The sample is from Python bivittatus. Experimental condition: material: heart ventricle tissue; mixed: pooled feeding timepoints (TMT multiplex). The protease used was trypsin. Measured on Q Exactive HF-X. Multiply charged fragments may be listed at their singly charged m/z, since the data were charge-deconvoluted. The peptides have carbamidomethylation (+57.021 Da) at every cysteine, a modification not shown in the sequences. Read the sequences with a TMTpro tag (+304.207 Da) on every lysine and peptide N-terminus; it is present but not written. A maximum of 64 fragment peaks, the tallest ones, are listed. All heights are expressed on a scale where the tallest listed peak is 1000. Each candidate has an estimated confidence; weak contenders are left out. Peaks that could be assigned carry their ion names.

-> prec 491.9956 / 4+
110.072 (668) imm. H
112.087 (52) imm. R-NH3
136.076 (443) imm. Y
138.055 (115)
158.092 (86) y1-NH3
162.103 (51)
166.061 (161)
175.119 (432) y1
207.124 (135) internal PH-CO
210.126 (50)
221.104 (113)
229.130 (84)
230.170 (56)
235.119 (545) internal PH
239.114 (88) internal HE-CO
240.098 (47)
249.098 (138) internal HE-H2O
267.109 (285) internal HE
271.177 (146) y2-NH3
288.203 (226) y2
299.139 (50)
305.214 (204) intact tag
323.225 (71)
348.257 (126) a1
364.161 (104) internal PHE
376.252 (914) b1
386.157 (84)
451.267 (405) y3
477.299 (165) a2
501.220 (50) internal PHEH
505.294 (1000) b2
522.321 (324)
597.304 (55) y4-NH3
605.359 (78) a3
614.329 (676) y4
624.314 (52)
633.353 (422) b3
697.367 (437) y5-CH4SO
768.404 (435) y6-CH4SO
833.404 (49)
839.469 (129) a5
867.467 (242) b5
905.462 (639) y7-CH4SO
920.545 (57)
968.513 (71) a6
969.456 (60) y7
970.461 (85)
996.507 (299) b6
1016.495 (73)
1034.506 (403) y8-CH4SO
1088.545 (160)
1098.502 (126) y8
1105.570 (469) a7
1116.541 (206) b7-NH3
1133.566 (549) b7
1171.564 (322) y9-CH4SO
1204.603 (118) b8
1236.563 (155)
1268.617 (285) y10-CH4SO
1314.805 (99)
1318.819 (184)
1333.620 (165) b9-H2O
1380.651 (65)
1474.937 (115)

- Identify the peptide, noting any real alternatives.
  AEQPHEHAM[Oxidation]YYLR - very strong

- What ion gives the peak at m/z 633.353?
  Ion b3 is the peak at m/z 633.353: the first 3 residues (AEQ), charge 1+.